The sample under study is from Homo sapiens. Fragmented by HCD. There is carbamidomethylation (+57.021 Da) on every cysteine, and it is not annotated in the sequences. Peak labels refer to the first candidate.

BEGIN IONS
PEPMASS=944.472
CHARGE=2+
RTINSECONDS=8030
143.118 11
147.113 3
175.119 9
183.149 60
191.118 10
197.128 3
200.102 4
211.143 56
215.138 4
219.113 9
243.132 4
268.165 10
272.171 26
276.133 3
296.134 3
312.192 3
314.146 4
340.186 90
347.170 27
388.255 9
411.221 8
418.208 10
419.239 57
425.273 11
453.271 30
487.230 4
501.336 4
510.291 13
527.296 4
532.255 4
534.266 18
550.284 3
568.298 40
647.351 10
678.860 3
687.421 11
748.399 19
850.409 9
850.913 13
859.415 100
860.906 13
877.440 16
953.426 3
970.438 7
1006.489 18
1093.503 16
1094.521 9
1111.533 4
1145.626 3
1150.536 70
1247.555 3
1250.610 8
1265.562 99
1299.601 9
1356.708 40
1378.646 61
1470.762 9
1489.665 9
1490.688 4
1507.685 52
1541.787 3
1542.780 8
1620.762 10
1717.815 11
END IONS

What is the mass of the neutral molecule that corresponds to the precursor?
1886.929 Da; that is (m/z − 1.00728) times 2.

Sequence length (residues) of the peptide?
It contains 17 residues.

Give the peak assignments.
175.119	y1
272.171	y2
419.239	y3
534.266	y4
647.351	y5
748.399	y6
877.440	y7
1006.489	y8
1150.536	y10
1265.562	y11
1378.646	y12
1507.685	y13
1620.762	y14
1717.815	y15
859.415	y15 2+
268.165	b3
510.291	b5
1247.555	y11-H2O
1489.665	y13-H2O
850.409	y15-H2O 2+
143.118	a2
183.149	internal PL-CO
197.128	internal VP
211.143	internal PL
215.138	internal TL
243.132	internal LE
340.186	internal PLE
453.271	internal PLEI
568.298	internal PLEID
850.913	y15-H2O 2+ M+1

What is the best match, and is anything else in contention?
AVPLEIDGSEETLDFPR
Chance of being right: 0.99
Looks chimeric with: AFQANPNSEEIWLAAVK, charge 2, m/z 944.48; its peaks: y1 147.113, b2 219.113, b3 347.170, y4 388.255, b4 418.208, y5 501.336, y6 687.421, y12 1356.708, y13 1470.762, y14 1541.787